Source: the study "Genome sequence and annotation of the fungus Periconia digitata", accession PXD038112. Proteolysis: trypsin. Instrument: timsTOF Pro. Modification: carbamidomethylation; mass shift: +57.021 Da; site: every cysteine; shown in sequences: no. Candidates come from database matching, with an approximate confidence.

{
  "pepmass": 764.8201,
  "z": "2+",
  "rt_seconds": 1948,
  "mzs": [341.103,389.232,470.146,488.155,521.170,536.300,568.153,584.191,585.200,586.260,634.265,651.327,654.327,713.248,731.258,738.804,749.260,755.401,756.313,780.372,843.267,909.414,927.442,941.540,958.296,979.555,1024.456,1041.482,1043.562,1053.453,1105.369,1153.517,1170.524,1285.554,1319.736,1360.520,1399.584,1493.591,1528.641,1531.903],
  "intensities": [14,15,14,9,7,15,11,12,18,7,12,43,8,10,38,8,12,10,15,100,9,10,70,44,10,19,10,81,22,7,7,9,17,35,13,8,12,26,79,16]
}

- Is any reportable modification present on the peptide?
  No reportable modification.

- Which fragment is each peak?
  389.232 -> y3, 536.300 -> y4, 651.327 -> y5, 780.372 -> y6, 927.442 -> y7, 1041.482 -> y8, 1170.524 -> y9, 1285.554 -> y10, 1399.584 -> y11, 488.155 -> b4, 749.260 -> b6, 909.414 -> y7-H2O, 1024.456 -> y8-NH3, 1153.517 -> y9-NH3, 634.265 -> y10-H2O 2+, 341.103 -> b3-H2O, 470.146 -> b4-H2O, 584.191 -> b5-H2O, 731.258 -> b6-H2O, 756.313 -> parent-NH3 2+

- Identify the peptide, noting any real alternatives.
  ENDENFEDFLEK, probability 0.99